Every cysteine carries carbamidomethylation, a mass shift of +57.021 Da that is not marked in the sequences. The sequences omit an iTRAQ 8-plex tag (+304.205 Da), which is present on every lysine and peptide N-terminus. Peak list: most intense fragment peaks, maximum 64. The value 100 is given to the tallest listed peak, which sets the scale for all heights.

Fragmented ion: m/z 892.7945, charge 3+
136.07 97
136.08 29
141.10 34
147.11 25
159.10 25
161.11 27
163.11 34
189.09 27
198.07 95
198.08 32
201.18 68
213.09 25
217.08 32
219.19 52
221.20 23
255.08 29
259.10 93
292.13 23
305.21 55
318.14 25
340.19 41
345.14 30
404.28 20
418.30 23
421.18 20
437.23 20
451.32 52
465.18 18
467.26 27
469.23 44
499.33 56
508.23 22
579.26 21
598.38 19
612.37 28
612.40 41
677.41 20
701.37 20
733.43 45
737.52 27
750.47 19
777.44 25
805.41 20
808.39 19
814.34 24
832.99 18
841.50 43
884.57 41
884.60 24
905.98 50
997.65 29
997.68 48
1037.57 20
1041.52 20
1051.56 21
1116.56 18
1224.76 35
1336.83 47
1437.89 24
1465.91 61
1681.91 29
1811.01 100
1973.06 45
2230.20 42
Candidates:
  KFLPELESEEYQELVTN - 0.99
Molecular formula: C107[13C]14H190N26[15N]2O39; Calculated mass: 2675.4155 Da; Precursor mass error: -20.1 ppm; Explained intensity: 40%; Cleavages seen: 9 of 16; Measured neutral mass: 2675.362 Da; Residues whose order the peaks leave open: P4-E5, S8-E9, Y11-Q12, E13-N17
Peak identities: b(10) (1811.01), immonium Y (136.07), b(7) (1465.91), b(3)++ (499.33), intact tag (305.21), b(10)++ (905.98), b(6) (1336.83), b(7)++ (733.43), internal PELE (469.23), b(9)++ (841.50), internal LPE (340.19), b(2) (884.57), b(5)++ (612.40), y(2)-NH3 (217.08), b(3) (997.65), b(9) (1681.91), b(1) (737.52), a(7) (1437.89), b(12)++ (1051.56), b(9)-NH3++ (832.99)

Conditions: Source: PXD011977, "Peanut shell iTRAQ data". Sample species: Arachis hypogaea. Proteins were digested with trypsin. Data were collected on TripleTOF 5600.